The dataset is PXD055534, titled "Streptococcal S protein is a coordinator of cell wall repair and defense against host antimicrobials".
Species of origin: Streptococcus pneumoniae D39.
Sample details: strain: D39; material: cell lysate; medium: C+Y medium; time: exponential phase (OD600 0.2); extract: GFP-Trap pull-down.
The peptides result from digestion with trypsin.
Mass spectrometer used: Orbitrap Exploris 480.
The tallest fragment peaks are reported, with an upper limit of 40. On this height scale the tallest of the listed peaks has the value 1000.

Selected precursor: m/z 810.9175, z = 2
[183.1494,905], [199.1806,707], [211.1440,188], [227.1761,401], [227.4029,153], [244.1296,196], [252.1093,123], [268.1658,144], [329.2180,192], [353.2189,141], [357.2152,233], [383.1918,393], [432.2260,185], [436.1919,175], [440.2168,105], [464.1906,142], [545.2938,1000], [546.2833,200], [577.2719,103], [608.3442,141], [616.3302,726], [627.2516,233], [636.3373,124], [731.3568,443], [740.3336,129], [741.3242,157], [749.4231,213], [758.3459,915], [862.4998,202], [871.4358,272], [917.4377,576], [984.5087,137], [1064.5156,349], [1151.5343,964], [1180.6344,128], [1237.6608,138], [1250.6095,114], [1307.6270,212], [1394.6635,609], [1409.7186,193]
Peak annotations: y5 545.2938 | y6 +A 616.3302 | y7 +D 731.3568 | y8 +W 917.4377 | y9 +F 1064.5156 | y10 +S 1151.5343 | y11 +V 1250.6095 | y12 +G 1307.6270 | y13 +S 1394.6635 | b2 +IL 227.1761 | b4-H2O 353.2189 | a2 199.1806 | int(SGV) 244.1296 | int(LSGV) 357.2152
Proposed peptides:
- ILSGVSFWDAPTAEK [99%]
PTMs: none | Precursor error: +0.6 ppm | Intensity explained: 53% | Bond coverage: 9 of 14 | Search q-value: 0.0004 | Species: Streptococcus pneumoniae | Residues whose order the peaks leave open: P11-K15